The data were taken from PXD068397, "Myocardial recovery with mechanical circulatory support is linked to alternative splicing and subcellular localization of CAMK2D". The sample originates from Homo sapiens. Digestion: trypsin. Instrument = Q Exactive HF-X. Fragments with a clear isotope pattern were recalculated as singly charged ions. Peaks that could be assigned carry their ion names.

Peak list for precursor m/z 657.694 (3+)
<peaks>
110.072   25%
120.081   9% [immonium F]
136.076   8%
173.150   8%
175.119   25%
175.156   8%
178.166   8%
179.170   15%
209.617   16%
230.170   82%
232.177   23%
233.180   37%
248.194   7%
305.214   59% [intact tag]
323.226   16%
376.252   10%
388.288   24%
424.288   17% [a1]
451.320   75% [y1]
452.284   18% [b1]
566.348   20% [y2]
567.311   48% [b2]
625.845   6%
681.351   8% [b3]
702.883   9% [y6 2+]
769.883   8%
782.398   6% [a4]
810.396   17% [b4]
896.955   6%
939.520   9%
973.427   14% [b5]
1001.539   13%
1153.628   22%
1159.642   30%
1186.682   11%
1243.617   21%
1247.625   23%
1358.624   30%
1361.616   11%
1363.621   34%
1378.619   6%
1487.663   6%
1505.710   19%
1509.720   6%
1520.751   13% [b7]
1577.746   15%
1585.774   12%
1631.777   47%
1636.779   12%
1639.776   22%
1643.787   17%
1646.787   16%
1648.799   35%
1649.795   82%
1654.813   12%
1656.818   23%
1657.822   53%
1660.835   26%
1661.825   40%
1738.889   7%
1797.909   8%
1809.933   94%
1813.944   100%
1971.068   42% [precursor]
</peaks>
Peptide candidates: {"[TMTpro]-FDNEM[Dioxidation]K[TMTpro]DK[TMTpro]": "90%"}
Modified residues: a TMTpro tag on the N-terminus, dioxidation on M5, a TMTpro tag on K6 and a TMTpro tag on K8
Chemical formula: C67[13C]21H142N14[15N]6O27S
Monoisotopic mass: 1970.0601 Da
Explained intensity: 23%
Bond coverage: 7 of 7
Protein match: Nebulette (NEBL, O76041)
Species: Homo sapiens
Stretches of unproven order: none